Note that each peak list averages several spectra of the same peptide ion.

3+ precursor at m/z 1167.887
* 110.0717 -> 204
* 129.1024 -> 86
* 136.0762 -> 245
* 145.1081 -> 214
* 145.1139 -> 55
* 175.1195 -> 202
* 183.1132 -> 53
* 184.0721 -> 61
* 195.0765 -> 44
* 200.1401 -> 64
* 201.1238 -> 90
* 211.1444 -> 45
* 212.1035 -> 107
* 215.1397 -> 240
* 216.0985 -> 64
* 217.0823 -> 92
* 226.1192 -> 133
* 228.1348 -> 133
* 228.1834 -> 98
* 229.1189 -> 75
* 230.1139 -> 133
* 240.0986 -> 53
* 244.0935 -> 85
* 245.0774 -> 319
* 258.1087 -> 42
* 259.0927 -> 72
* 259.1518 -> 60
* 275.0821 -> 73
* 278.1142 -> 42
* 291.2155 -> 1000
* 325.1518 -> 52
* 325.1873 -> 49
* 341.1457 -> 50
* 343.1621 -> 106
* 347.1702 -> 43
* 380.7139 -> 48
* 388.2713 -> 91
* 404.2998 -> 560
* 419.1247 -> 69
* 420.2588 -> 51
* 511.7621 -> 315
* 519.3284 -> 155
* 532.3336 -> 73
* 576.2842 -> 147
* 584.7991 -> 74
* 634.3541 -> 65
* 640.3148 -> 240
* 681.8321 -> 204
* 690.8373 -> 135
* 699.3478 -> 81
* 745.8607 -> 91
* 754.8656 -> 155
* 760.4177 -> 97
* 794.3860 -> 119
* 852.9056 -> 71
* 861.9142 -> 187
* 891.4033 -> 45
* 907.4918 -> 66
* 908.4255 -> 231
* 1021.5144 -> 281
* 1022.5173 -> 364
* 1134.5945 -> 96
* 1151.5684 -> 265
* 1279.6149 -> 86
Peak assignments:
m/z 291.2155: y(1) +K[+144.1021]
m/z 404.2998: y(2) +L
m/z 519.3284: y(3) +D
m/z 634.3541: y(4) +D
m/z 794.3860: y(5) +C[+57.0215]
m/z 908.4255: y(6) +N
m/z 1021.5144: y(7) +L
m/z 1134.5945: y(8) +I
m/z 532.3336: b(2) +[+144.1021]-K[+144.1021]D
m/z 760.4177: b(4) +NN
m/z 380.7139: b(4)^2
m/z 907.4918: b(5) +F
m/z 1022.5173: b(6) +D
m/z 511.7621: b(6)^2
m/z 1151.5684: b(7) +E
m/z 576.2842: b(7)^2
m/z 1279.6149: b(8) +Q
m/z 640.3148: b(8)^2
m/z 690.8373: b(9)^2 +T
m/z 754.8656: b(10)^2 +Q
m/z 861.9142: b(12)^2 +VD
m/z 891.4033: y(6)-17
m/z 681.8321: b(9)-18^2
m/z 745.8607: b(10)-18^2
m/z 852.9056: b(12)-18^2
m/z 200.1401: internal QV-28
m/z 201.1238: internal DI-28
m/z 212.1035: internal QT-18
m/z 217.0823: internal DE-28
m/z 228.1348: internal QV
m/z 229.1189: internal DI
m/z 230.1139: internal QT
m/z 240.0986: internal EQ-18
m/z 245.0774: internal DE
m/z 258.1087: internal EQ
m/z 259.0927: internal EE
m/z 275.0821: internal NC[+57.0215]
m/z 343.1621: internal QVD
m/z 419.1247: internal C[+57.0215]EE
m/z 145.1081: intact tag
Proposed peptide: [+144.1021]-K[+144.1021]DNNFDEQTQVDINC[+57.0215]EEILNC[+57.0215]DDLK[+144.1021]
P(correct): 99%
Modified residues: an iTRAQ 4-plex tag on the N-terminus, an iTRAQ 4-plex tag on K1, carbamidomethylation on C15, carbamidomethylation on C21 and an iTRAQ 4-plex tag on K25 | Elemental formula: C137[13C]9H233N38[15N]3O54S2 | Matched intensity: 75% | Backbone bonds with an ion: 17 of 24

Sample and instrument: Source species: Plasmodium falciparum. MS/MS fragmentation: HCD.